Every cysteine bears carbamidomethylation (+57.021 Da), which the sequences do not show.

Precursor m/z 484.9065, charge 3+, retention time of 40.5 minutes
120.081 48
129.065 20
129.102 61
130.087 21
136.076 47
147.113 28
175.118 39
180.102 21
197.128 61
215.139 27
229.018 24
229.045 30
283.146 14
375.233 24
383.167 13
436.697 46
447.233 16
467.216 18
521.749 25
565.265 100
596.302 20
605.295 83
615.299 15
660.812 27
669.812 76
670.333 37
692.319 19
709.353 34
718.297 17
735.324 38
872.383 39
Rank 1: [Gln->pyro-Glu]-QIVSAVHYCHQK (very likely)
Modified residues: cyclisation to pyroglutamate on the N-terminus
Mass error: -0.2 ppm
Explained intensity: 44%
Bond coverage: 5 of 11
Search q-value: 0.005
Protein's organism: Homo sapiens
Observed mass: 1451.698 Da
Order taken from the database: Q1-V3, A5-V6, Y8-Q11
Assignments: 129.102 is y1-H2O, 130.087 is y1-NH3, 136.076 is immonium Y, 147.113 is y1, 197.128 is a2, 436.697 is y6++, 521.749 is y8++, 565.265 is y9++, 718.297 is y5-NH3, 735.324 is y5, 872.383 is y6

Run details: Source species: Homo sapiens. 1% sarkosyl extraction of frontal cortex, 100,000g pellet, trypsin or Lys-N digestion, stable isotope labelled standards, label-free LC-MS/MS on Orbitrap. Conditions of this sample: material: frontal cortex; clinical group: Alzheimer's disease. Cleaved with trypsin. Instrument and fragmentation method: Orbitrap Eclipse, HCD.